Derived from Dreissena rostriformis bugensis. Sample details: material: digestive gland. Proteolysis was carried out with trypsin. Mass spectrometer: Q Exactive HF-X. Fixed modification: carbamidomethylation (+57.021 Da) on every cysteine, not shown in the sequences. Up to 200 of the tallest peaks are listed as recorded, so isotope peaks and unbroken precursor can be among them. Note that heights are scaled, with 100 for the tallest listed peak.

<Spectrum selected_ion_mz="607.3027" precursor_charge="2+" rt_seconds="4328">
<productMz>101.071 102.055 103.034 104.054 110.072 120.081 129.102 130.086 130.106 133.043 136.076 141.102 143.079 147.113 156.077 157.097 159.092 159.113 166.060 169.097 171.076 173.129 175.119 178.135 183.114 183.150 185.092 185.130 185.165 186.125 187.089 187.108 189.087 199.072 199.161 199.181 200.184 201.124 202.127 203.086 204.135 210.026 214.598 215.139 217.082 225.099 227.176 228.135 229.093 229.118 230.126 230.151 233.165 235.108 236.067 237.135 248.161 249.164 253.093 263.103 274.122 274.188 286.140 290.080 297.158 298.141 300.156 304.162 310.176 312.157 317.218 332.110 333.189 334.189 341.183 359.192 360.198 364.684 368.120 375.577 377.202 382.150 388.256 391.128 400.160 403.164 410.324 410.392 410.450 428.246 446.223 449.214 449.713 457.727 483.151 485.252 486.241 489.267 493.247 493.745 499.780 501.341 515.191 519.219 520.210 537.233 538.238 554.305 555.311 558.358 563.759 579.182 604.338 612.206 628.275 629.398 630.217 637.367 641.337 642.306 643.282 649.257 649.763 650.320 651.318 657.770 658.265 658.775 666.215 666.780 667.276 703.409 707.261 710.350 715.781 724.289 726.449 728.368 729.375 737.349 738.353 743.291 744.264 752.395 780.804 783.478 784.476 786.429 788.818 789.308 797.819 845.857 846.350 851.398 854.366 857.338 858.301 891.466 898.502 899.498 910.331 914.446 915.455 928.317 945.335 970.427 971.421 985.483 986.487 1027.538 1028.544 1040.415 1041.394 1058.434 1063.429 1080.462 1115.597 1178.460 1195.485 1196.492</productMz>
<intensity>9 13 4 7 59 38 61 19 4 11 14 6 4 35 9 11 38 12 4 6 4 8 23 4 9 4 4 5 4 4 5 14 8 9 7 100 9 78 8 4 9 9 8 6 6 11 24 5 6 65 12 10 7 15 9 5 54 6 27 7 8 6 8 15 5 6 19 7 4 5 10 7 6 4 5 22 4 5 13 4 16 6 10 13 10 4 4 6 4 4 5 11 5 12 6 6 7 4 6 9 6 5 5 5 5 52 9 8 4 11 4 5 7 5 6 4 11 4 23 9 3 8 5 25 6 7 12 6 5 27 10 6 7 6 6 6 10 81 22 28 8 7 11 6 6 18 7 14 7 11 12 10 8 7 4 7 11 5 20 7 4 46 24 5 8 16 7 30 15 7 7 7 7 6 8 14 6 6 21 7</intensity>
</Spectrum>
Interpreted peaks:
| m/z | ion |
|---|---|
| 175.119 | y1 |
| 304.162 | y2 |
| 554.305 | y4 |
| 641.337 | y5 |
| 728.368 | y6 |
| 364.684 | y6 2+ |
| 914.446 | y7 |
| 457.727 | y7 2+ |
| 985.483 | y8 |
| 493.247 | y8 2+ |
| 229.118 | b2 |
| 300.156 | b3 |
| 449.214 | y7-NH3 2+ |
| 201.124 | a2 |
| 102.055 | imm. E |
| 110.072 | imm. H |
| 159.092 | imm. W |
| 202.127 | a2 iso1 |
| 449.713 | y7-NH3 2+ iso1 |
| 555.311 | y4 iso1 |
| 729.375 | y6 iso1 |
| 915.455 | y7 iso1 |
| 986.487 | y8 iso1 |
Ranked matches:
1. DLAWSSHLER - 99%
Mods: none
Monoisotopic mass: 1212.5887 Da
Cleavages seen: 7 of 9
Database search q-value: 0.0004
Protein match: SCP domain-containing protein (DPMN_026802, A0A9D4LU28)
Precursor neutral mass: 1212.591 Da
Order taken from the database: D1-L2, H7-L8